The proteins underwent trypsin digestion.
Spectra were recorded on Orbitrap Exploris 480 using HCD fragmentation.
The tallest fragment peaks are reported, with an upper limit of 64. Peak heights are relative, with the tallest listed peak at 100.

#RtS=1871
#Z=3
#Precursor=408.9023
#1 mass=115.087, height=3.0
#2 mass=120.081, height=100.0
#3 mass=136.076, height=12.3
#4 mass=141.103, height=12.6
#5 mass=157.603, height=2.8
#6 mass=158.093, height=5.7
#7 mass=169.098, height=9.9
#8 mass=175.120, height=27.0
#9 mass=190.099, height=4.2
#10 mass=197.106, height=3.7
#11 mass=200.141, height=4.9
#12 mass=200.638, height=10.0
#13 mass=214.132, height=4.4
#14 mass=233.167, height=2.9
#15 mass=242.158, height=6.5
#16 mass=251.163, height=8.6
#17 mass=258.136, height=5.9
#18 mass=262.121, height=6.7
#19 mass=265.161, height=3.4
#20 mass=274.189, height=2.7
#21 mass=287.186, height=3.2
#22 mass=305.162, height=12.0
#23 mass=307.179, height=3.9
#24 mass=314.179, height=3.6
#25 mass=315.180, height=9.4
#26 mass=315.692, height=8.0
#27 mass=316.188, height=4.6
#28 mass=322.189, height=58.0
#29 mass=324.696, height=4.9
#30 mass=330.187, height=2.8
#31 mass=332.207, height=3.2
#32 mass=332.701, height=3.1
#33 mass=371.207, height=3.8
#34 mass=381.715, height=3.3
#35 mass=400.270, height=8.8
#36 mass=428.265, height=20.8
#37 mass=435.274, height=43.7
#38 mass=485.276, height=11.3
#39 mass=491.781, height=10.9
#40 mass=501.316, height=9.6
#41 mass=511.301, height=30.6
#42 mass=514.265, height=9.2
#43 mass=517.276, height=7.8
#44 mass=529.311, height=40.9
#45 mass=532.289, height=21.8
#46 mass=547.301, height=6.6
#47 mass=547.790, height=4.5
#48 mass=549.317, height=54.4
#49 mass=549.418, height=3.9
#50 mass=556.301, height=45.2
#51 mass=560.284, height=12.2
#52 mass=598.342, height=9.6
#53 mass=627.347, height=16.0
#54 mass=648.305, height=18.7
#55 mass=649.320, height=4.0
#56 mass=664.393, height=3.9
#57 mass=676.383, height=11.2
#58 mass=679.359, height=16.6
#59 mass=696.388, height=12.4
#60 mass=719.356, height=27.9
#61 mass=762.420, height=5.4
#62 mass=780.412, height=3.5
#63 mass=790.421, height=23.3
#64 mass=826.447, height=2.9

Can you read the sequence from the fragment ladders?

The precursor m/z of 408.9023 at charge 3+ translates to a neutral mass of 1223.685 Da.

y ions read from the C-terminal end; the starting point is water plus a proton (19.018):
y1 175.120: +156.102 = R
y2 322.189: +147.069 = F
y3 435.274: +113.085 = L/I
y4 549.317: +114.043 = N
y5 696.388: +147.071 = F
Interval from the last y ion to the full peptide (MH+): 528.30 = an open gap

b series | from N-terminus | start H+ (1.007):
b2 214.132: +213.125 = a gap that could be G + R, or N + V
b3 315.180: +101.048 = T
b4 428.265: +113.085 = L/I
b5 529.311: +101.046 = T
b6 676.383: +147.072 = F
b7 790.421: +114.038 = N
(MH+ - H2O) less the final b ion: 416.26 = an open gap

From these steps alone: [gap 213.125]TLTFNLFR. Read L as L or I.

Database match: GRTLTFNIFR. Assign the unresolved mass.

213.125 Da is GR, whose residues add up to 213.123.
The peptide's calculated mass is 1223.677 Da.

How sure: very high
Fragment assignments:
120.08 → Imm-F
158.09 → b3++
175.12 → y1
197.11 → b2-NH3
214.13 → b2
262.12 → int. FN
265.16 → b5++
287.19 → a3
305.16 → y2-NH3
315.18 → b3
316.19 → int. TLT
322.19 → y2
400.27 → a4
428.27 → b4
435.27 → y3
501.32 → a5
511.30 → b5-H2O
517.28 → b9-NH3++
529.31 → b5
532.29 → y4-NH3
549.32 → y4
676.38 → b6
679.36 → y5-NH3
696.39 → y5
780.41 → y6-NH3
790.42 → b7